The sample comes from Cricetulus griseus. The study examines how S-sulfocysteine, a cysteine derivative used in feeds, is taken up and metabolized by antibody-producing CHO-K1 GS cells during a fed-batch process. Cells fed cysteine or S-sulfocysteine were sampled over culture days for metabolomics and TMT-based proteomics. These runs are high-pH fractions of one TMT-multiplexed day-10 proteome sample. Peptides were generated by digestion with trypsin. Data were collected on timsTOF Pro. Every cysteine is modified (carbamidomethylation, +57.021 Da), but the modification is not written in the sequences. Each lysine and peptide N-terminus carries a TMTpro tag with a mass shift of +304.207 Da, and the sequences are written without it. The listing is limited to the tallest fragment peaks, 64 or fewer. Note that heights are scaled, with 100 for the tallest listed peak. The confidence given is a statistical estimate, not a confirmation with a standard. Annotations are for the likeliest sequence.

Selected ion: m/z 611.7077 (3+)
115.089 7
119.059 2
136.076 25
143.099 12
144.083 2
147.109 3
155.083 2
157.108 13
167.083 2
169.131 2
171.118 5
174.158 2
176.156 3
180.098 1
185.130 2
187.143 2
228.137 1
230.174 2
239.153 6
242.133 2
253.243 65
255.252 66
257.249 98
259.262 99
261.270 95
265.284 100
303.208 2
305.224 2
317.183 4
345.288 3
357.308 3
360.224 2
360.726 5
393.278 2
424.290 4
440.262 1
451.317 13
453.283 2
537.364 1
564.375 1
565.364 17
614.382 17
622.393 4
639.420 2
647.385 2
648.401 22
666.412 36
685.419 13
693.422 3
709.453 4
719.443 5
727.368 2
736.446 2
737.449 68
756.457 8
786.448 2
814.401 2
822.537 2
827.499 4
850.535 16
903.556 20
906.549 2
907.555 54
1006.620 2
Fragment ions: {"451.32": "y1 +K", "614.38": "y2 +Y", "685.42": "y3 +A", "756.46": "y4 +A", "827.50": "y5 +A", "565.36": "b2 +FL", "666.41": "b3 +T", "737.45": "b4 +A", "850.54": "b5 +L", "907.56": "b6 +G", "1006.62": "b7 +V", "648.40": "b3-H2O", "719.44": "b4-H2O", "424.29": "a1", "709.45": "a4", "822.54": "a5", "136.08": "imm. Y"}
Top hit: FLTALGVAAAYK (99%)
Mods: only the fixed ones
Intensity explained: 32%
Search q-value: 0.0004
Species: Cricetulus griseus